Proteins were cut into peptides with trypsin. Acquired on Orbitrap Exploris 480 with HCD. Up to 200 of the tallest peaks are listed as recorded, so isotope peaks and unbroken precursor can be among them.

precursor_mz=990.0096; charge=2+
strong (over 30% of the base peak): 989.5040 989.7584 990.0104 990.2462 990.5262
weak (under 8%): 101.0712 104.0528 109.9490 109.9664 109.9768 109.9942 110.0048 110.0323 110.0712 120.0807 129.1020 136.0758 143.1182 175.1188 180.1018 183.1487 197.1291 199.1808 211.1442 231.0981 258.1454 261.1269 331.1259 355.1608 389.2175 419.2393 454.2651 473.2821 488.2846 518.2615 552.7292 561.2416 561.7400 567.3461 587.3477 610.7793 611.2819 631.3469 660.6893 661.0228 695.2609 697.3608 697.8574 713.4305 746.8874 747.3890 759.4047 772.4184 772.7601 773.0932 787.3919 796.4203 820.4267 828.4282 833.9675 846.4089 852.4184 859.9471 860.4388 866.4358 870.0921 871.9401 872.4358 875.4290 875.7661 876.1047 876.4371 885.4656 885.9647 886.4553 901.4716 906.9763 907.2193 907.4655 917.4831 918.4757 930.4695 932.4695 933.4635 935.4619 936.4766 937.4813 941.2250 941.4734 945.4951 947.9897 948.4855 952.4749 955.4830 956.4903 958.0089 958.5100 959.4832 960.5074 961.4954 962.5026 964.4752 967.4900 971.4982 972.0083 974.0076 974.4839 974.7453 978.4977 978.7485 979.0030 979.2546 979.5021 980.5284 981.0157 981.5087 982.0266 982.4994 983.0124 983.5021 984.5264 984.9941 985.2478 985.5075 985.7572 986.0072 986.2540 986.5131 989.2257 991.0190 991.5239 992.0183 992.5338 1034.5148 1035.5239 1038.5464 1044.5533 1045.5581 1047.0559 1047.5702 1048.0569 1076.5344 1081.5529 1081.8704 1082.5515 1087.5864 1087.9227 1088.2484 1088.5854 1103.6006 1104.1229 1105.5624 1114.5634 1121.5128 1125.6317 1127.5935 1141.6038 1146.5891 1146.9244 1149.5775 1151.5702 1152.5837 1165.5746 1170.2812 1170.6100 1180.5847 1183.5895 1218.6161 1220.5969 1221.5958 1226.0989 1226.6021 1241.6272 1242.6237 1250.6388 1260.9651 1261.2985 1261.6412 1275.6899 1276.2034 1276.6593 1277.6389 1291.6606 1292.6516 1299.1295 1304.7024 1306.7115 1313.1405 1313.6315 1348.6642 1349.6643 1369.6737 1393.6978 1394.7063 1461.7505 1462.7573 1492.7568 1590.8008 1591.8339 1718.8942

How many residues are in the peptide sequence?
It contains 17 residues.

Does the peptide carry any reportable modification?
Yes (oxidation on M2).

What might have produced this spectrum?
LM[+15.9949]KEIGAWVDAFEQLGR - near certain

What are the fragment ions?
101.0712 [imm. Q]; 104.0528 [imm. M]; 120.0807 [imm. F]; 175.1188 [y1]; 197.1291 [b2-64]; 261.1269 [b2]; 389.2175 [b3]; 454.2651 [b4-64]; 473.2821 [y4]; 518.2615 [b4]; 567.3461 [b5-64]; 631.3469 [b5]; 759.4047 [b7]; 787.3919 [y14-17^2]; 820.4267 [y7]; 859.9471 [y15^2]; 935.4619 [y8]; 945.4951 [b8]; 958.0089 [p-64^2]; 958.5100 [p-64^2 M+1]; 981.0157 [p-18^2]; 981.5087 [p-18^2 M+1]; 990.0104 [p^2]; 1034.5148 [y9]; 1035.5239 [y9 M+1]; 1044.5533 [b9]; 1045.5581 [b9 M+1]; 1220.5969 [y10]; 1221.5958 [y10 M+1]; 1291.6606 [y11]; 1348.6642 [y12]; 1349.6643 [y12 M+1]; 1461.7505 [y13]; 1462.7573 [y13 M+1]; 1590.8008 [y14]; 1718.8942 [y15]

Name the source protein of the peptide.
Hyalurononglucosaminidase (Amuc_0052, B2ULA9), residues 491 to 507.

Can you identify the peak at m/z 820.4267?
The m/z 820.4267 peak is y7, meaning the last 7 residues (AFEQLGR), charge 1+.